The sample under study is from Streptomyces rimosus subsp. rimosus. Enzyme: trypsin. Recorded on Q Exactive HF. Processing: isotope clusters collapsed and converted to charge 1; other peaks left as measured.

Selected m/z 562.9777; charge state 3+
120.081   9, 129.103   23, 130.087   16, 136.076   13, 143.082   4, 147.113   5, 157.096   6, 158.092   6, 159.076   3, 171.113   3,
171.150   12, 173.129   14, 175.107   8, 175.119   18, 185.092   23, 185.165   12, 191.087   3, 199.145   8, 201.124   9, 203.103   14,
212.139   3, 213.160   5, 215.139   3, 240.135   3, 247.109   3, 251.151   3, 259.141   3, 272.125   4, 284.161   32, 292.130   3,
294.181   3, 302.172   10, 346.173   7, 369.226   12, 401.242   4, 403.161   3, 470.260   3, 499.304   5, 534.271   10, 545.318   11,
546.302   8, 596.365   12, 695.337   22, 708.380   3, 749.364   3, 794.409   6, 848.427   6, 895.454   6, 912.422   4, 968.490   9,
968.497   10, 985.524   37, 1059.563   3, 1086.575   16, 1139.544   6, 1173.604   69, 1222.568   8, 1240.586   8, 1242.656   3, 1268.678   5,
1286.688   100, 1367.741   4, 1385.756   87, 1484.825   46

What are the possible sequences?
TTVVLSTPYEARPPR [confident, 99%]

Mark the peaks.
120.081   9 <?>, 129.103   23 <?>, 130.087   16 <?>, 136.076   13 <imm(Y)>, 143.082   4 <?>, 147.113   5 <?>, 157.096   6 <?>, 158.092   6 <y1-17>, 159.076   3 <?>, 171.113   3 <?>,
171.150   12 <VV-28 internal>, 173.129   14 <TV-28 internal>, 175.107   8 <a2>, 175.119   18 <y1>, 185.092   23 <b2-18>, 185.165   12 <VL-28 internal>, 191.087   3 <?>, 199.145   8 <VV internal>, 201.124   9 <TV internal>, 203.103   14 <b2>,
212.139   3 <?>, 213.160   5 <VL internal>, 215.139   3 <?>, 240.135   3 <?>, 247.109   3 <?>, 251.151   3 <?>, 259.141   3 <?>, 272.125   4 <?>, 284.161   32 <b3-18>, 292.130   3 <?>,
294.181   3 <?>, 302.172   10 <b3>, 346.173   7 <?>, 369.226   12 <y3>, 401.242   4 <b4>, 403.161   3 <?>, 470.260   3 <?>, 499.304   5 <?>, 534.271   10 <?>, 545.318   11 <?>,
546.302   8 <?>, 596.365   12 <y5>, 695.337   22 <?>, 708.380   3 <b13(2+)>, 749.364   3 <?>, 794.409   6 <?>, 848.427   6 <?>, 895.454   6 <?>, 912.422   4 <?>, 968.490   9 <?>,
968.497   10 <y8-17>, 985.524   37 <y8>, 1059.563   3 <?>, 1086.575   16 <y9>, 1139.544   6 <?>, 1173.604   69 <y10>, 1222.568   8 <?>, 1240.586   8 <?>, 1242.656   3 <?>, 1268.678   5 <y11-18>,
1286.688   100 <y11>, 1367.741   4 <y12-18>, 1385.756   87 <y12>, 1484.825   46 <y13>

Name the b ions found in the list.
b2, b3, b4 and b13.

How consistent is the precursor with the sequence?
Theory gives m/z 562.9773; the error is then +0.7 ppm.

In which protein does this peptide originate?
Leucine-responsive regulatory protein (lrp1, A0ABY3YSM9), residues 131 to 145.

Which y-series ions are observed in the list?
y1, y3, y5, y8, y9, y10, y11, y12 and y13.